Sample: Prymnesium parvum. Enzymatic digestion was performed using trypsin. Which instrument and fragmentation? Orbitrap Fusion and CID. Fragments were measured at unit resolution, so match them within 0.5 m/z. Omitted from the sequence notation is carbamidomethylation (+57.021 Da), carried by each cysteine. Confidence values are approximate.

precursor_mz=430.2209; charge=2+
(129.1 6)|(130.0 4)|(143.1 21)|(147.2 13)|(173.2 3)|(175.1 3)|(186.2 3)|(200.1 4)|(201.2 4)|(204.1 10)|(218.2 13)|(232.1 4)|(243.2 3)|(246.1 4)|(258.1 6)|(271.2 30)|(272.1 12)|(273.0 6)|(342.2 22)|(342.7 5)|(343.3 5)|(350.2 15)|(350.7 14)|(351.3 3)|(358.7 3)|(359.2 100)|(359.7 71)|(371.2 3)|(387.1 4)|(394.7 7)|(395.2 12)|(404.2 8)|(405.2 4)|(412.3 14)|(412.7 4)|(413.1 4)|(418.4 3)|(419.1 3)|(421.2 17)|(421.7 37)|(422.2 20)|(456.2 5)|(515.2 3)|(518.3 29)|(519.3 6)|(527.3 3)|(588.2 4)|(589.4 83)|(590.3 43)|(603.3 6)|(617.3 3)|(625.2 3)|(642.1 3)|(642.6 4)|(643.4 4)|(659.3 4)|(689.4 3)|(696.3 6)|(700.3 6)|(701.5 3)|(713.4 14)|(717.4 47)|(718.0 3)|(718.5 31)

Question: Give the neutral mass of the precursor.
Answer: M = (m/z − 1.00728) × 2 = 858.427 Da.

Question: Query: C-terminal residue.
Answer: Lysine [K].

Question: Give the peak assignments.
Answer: y1 = 147.2, y2 = 218.2, y3 = 404.2, y4 = 518.3, y5 = 589.4, y6 = 717.4, y6²⁺ = 359.2, y7²⁺ = 395.2, b2 = 143.1, b3 = 271.2, b4 = 342.2, b5 = 456.2, b7 = 713.4, y1-H2O = 129.1, y2-H2O = 200.1, y2-NH3 = 201.2, y6-NH3 = 700.3, b6-NH3 = 625.2, b7-NH3 = 696.3, a3 = 243.2, p-H2O²⁺ = 421.7, p-NH3²⁺ = 422.2, y4 iso1 = 519.3, y5 iso1 = 590.3, y6-NH3 iso1 = 701.5

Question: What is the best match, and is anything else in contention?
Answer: AAQANWAK [high]

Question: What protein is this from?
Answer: Uncharacterized protein (AB1Y20_011375, A0AB34IPZ0), residues 71 to 78.

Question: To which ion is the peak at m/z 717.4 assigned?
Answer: The ion at m/z 717.4 is y6, corresponding to the last 6 residues (QANWAK), charge 1+.

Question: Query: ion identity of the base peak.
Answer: At m/z 359.2: y6²⁺, corresponding to the last 6 residues (QANWAK), charge 2+.